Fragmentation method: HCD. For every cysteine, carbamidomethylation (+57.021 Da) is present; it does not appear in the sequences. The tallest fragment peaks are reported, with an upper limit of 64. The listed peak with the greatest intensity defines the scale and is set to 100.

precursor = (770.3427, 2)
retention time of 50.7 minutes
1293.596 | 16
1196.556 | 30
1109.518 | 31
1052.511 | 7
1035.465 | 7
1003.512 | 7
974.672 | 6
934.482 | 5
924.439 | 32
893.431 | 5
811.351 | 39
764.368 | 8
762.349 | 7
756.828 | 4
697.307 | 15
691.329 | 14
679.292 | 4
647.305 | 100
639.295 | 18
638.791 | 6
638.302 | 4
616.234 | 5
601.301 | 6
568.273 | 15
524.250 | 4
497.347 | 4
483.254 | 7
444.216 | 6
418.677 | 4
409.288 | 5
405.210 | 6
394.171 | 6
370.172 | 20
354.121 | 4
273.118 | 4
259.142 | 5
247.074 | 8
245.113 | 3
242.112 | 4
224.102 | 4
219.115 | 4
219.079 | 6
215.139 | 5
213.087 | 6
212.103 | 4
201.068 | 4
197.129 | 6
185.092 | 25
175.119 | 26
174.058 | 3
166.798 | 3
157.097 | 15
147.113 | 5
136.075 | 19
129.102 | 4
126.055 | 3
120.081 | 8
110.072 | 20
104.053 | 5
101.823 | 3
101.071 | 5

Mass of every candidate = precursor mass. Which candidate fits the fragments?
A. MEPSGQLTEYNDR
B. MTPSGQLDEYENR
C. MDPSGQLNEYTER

C
Totals of matched b and y ions: 1 for A, 1 for B and 13 for C.

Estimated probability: 0.99
Fragment ions:
ion	m/z
imm. Q	101.07
imm. M	104.05
imm. Y	136.08
internal-PS-CO	157.10
y1	175.12
internal-PS	185.09
internal-DP	213.09
a2	219.08
internal-PSG-H2O	224.10
internal-PSG	242.11
b2	247.07
internal-SGQ	273.12
internal-PSGQ	370.17
y3	405.21
internal-PSGQL	483.25
y4	568.27
b6	616.23
y11-H2O²⁺	638.30
y11-NH3²⁺	638.79
y11²⁺	647.31
y5-H2O	679.29
y5	697.31
y6	811.35
y7	924.44
y8-NH3	1035.47
y8	1052.51
y9	1109.52
y10	1196.56
y11	1293.60